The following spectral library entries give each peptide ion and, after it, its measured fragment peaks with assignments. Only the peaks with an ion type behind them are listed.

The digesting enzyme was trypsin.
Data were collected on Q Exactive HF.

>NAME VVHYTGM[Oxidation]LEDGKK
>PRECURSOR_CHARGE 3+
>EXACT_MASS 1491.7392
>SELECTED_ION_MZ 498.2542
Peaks
129.102   1000 y1-H2O
130.086   191 y1-NH3
136.076   321 imm. Y
147.113   215 y1
171.149   557 a2
186.124   328 GK internal
199.145   39 b2
209.140   42 VH-CO internal
237.134   143 VH internal
273.134   243 HY-CO internal
275.207   43 y2
279.648   56 y5-H2O++
301.127   296 HY internal
318.192   35 b3-H2O
332.230   434 y3
336.203   322 b3
345.196   39 y6++
429.246   32 y4-H2O
447.256   324 y4
459.199   168 HYTG internal
558.291   216 y5-H2O
576.298   322 y5
639.324   138 b6-H2O
657.333   273 b6
689.385   269 y6
740.368   46 b7-CH4SO
804.373   125 b7
917.455   31 b8
930.489   143 y9-CH4SO
1093.558   131 y10-CH4SO
END
Conf.: firm, 99%